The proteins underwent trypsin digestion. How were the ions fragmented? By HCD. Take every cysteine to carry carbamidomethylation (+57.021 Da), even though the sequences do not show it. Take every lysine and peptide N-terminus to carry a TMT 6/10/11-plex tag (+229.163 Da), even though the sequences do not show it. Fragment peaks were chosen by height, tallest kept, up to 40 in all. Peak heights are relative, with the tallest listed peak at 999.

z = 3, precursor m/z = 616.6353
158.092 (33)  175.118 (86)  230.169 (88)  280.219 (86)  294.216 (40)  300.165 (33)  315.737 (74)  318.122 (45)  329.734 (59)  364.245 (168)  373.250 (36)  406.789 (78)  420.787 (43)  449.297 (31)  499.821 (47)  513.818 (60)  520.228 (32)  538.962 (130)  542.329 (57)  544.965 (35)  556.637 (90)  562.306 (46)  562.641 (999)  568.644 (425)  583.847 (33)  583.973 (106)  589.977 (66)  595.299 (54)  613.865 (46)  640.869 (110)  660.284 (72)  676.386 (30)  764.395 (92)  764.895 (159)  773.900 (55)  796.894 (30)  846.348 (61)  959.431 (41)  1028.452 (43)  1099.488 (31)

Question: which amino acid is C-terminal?
It is arginine (R).

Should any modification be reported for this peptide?
Yes, record phosphorylation on S3 and oxidation on M8.

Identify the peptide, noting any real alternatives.
  KAS(ph)LGEGM(ox)NACR	99%

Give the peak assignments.
158.092 [y1-17], 175.118 [y1], 230.169 [whole tag], 294.216 [b1(2+)], 318.122 [y2-17], 329.734 [b2(2+)], 364.245 [b3-98(2+)], 420.787 [b4-98(2+)], 449.297 [b5-98(2+)], 513.818 [b6-98(2+)], 520.228 [y4], 542.329 [b7-98(2+)], 583.973 [p-98(3+)], 595.299 [p-64(3+)], 660.284 [y6-64], 846.348 [y8-64], 959.431 [y9-64]

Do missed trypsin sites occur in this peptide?
1, C-terminal to K1.

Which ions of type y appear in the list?
y1 and y4.